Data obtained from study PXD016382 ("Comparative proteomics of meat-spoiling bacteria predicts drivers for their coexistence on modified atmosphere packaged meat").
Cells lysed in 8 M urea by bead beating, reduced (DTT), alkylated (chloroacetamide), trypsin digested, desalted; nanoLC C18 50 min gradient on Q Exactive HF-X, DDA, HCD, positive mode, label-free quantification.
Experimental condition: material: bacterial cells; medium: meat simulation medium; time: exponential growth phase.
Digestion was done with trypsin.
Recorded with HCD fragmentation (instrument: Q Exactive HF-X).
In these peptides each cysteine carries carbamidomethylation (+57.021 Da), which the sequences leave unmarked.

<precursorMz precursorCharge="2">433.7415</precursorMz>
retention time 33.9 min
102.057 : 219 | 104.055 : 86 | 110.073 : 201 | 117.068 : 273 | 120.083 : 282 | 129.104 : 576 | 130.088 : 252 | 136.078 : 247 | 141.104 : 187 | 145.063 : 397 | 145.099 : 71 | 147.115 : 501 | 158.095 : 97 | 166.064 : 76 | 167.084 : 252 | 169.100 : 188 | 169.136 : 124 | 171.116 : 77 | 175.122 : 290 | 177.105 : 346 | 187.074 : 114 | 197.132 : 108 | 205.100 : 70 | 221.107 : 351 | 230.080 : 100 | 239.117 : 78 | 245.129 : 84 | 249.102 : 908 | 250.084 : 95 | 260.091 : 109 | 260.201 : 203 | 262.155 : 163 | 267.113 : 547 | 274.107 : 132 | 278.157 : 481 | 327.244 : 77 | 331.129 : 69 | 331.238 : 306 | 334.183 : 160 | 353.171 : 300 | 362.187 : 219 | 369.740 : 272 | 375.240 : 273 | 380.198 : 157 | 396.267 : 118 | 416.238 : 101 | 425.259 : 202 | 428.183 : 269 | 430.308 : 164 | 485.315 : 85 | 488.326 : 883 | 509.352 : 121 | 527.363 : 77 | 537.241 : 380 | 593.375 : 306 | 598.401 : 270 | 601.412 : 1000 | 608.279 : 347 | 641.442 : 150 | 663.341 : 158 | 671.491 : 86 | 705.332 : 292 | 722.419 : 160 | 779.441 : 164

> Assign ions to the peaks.
102.057 (Imm-E) | 117.068 (a2) | 129.104 (y1-H2O) | 130.088 (y1-NH3) | 136.078 (Imm-Y) | 145.063 (b2) | 147.115 (y1) | 260.201 (y2) | 274.107 (b3) | 331.238 (y3) | 334.183 (internal-YVA) | 430.308 (y4) | 593.375 (y5) | 722.419 (y6) | 779.441 (y7)

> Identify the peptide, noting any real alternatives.
* SGEYVALK (near certain)
Probably co-isolated: EHILLSR/2 at m/z 434.26, with 175.122 (y1) | 262.155 (y2) | 267.113 (b2) | 375.240 (y3) | 380.198 (b3) | 488.326 (y4) | 601.412 (y5)